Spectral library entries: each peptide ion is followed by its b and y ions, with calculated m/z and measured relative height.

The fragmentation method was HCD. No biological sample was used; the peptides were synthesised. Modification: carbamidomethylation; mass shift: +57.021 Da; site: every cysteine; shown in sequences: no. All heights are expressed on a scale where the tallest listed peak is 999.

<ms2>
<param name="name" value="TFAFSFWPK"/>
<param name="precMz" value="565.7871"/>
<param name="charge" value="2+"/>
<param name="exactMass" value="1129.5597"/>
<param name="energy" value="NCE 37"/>
<mz>147.113 244.166 249.123 320.160 430.245 577.313 664.345 811.414 882.451 1029.519</mz>
<height>119 999 599 118 275 63 165 189 303 20</height>
<annotation>"y1" "y2" "b2" "b3" "y3" "y4" "y5" "y6" "y7" "y8"</annotation>
</ms2>

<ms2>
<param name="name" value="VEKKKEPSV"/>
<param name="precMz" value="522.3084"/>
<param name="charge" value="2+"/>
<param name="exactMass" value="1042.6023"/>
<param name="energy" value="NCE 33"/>
<mz>118.086 205.118 229.118 302.171 408.253 463.769 472.774 687.404 742.446 815.499</mz>
<height>239 377 308 647 606 756 999 632 379 505</height>
<annotation>"y1" "y2" "b2" "y3" "y7++" "b8++" "y8++" "y6" "b6" "y7"</annotation>
</ms2>

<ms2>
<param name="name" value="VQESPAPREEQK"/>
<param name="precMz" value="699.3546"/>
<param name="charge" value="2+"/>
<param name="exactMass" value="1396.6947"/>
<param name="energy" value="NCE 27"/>
<mz>147.113 228.134 275.171 357.177 404.214 444.209 477.754 521.270 585.791 649.820 786.410 954.500 1041.532 1123.538 1170.575 1251.596</mz>
<height>120 764 152 281 126 261 144 272 209 390 229 999 424 244 890 145</height>
<annotation>"y1" "b2" "y2" "b3" "y3" "b4" "y8++" "y9++" "y10++" "y11++" "y6" "y8" "y9" "b10" "y10" "b11"</annotation>
</ms2>

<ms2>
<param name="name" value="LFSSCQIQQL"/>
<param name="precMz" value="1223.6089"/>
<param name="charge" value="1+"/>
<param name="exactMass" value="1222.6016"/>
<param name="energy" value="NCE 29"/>
<mz>260.160 261.160 348.192 388.219 435.224 501.303 595.254 629.362 723.313 789.392 836.397 963.456 964.456 1092.514</mz>
<height>145 92 58 173 48 71 100 116 964 97 999 76 511 364</height>
<annotation>"y2" "b2" "b3" "y3" "b4" "y4" "b5" "y5" "b6" "y6" "b7" "y8" "b8" "b9"</annotation>
</ms2>

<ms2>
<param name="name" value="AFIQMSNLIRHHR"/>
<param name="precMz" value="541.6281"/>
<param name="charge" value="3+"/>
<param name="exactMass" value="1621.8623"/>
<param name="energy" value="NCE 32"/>
<mz>175.119 219.113 225.122 303.173 312.178 332.197 416.257 449.237 473.278 516.794 582.314 646.344 702.886 776.420</mz>
<height>184 262 12 22 17 31 12 31 27 127 493 999 724 53</height>
<annotation>"y1" "b2" "y3++" "y4++" "y2" "b3" "y6++" "y3" "y7++" "y8++" "y9++" "y10++" "y11++" "y12++"</annotation>
</ms2>

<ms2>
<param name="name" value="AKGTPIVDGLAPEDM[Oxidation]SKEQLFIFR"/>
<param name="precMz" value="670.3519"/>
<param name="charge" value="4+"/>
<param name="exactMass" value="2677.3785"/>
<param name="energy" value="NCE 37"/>
<mz>175.119 200.139 228.134 257.161 284.676 291.674 322.187 334.211 358.208 391.724 420.235 435.271 455.261 476.777 540.814 552.608 568.345 582.340 584.330 625.343 657.847 667.414 695.424 715.361 779.882 782.441 823.482 828.409 839.462 863.927 863.938 948.980 952.525 952.546 1023.583 1080.620 1167.652 1314.688 1429.714 1558.757 1655.810</mz>
<height>688 173 131 32 43 26 735 76 428 91 160 640 220 31 97 487 736 861 155 27 150 192 386 309 186 68 439 999 637 181 181 25 820 820 75 204 281 26 37 18 29</height>
<annotation>"y1" "b2" "b5++" "b3" "b6++" "y4++" "y2" "b7++" "b4" "b8++" "b9++" "y3" "b5" "b10++" "y8++" "y13+++" "b6" "y4" "y9++" "b13++" "y10++" "b7" "y5" "y11++" "y12++" "b8" "y6" "y13++" "b9" "y14++" "b17++" "y16++" "y7" "b10" "b11" "y8" "y9" "y10" "y11" "y12" "y13"</annotation>
</ms2>

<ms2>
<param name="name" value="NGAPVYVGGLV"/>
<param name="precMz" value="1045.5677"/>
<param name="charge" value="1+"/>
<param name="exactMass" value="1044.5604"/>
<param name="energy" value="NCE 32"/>
<mz>172.072 243.109 340.162 345.213 439.230 444.282 602.293 607.345 701.362 803.466 815.405 928.489</mz>
<height>338 999 432 166 389 238 619 490 518 871 135 140</height>
<annotation>"b2" "b3" "b4" "y4" "b5" "y5" "b6" "y6" "b7" "y8" "b9" "b10"</annotation>
</ms2>

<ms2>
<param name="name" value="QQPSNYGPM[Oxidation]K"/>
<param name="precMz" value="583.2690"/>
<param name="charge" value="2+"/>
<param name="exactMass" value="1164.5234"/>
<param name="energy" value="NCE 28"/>
<mz>147.113 257.124 294.148 354.177 391.201 448.222 455.210 555.252 611.286 725.329 775.337 812.361 909.413 1019.425 1037.472</mz>
<height>45 363 13 5 78 165 999 3 84 52 4 60 949 3 4</height>
<annotation>"y1" "b2" "y2" "b3" "y3" "y4" "y8++" "b5" "y5" "y6" "b7" "y7" "y8" "b9" "y9"</annotation>
</ms2>

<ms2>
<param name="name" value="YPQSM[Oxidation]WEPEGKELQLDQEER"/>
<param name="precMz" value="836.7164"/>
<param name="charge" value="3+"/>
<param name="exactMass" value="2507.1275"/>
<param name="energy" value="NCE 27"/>
<mz>175.119 261.123 304.162 389.182 433.204 459.220 476.214 561.263 623.249 644.331 672.841 676.290 737.363 739.816 785.889 789.374 796.359 850.410 860.388 916.930 917.432 938.371 943.450 974.443 1016.968 1030.516 1060.484 1124.513 1159.559 1164.467 1173.039 1221.488 1344.675 1570.771</mz>
<height>106 153 211 131 52 28 100 365 110 52 347 308 38 245 999 507 103 195 59 39 448 438 324 85 106 345 395 176 315 159 74 73 55 66</height>
<annotation>"y1" "b2" "y2" "b3" "y3" "y7++" "b4" "y4" "b5" "y10++" "y11++" "y5" "y12++" "b12++" "y13++" "y6" "b13++" "y14++" "b14++" "b15++" "y7" "b7" "y15++" "b16++" "y16++" "y8" "y17++" "y18++" "y9" "b9" "y19++" "b10" "y11" "y13"</annotation>
</ms2>

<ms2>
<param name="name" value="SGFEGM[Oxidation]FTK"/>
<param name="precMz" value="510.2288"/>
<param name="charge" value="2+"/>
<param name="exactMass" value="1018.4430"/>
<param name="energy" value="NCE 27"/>
<mz>145.061 147.113 248.160 292.129 395.229 421.172 438.202 466.713 542.264 599.286 728.328 875.397 932.418</mz>
<height>184 88 74 246 62 66 532 47 34 892 999 212 129</height>
<annotation>"b2" "y1" "y2" "b3" "y3" "b4" "y7++" "y8++" "y4" "y5" "y6" "y7" "y8"</annotation>
</ms2>

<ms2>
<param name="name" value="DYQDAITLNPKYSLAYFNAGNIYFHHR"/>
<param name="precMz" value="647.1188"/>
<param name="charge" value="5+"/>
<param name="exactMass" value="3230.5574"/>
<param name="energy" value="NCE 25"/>
<mz>175.119 225.122 279.098 312.178 380.188 407.156 410.204 436.730 449.237 459.227 493.751 513.581 522.183 522.262 557.781 593.220 596.305 614.802 688.336 706.304 711.849 733.369 755.365 759.369 769.868 771.383 805.387 807.352 809.078 811.907 842.761 847.425 872.453 880.455 905.445 920.436 928.957 1034.479 1043.517 1509.722 1693.843</mz>
<height>60 13 126 88 23 85 52 29 63 150 45 103 53 403 388 144 79 999 625 120 23 91 79 205 247 137 110 42 34 67 146 87 39 60 29 56 31 36 27 17 18</height>
<annotation>"y1" "y3++" "b2" "y2" "y5++" "b3" "y10+++" "y6++" "y3" "y11+++" "y7++" "y12+++" "b4" "y8++" "y9++" "b5" "y4" "y10++" "y11++" "b6" "b12++" "y18+++" "b13++" "y5" "y12++" "y19+++" "y13++" "b7" "y20+++" "b14++" "y21+++" "b15++" "y6" "y22+++" "y15++" "b8" "b16++" "b9" "y8" "b13" "b15"</annotation>
</ms2>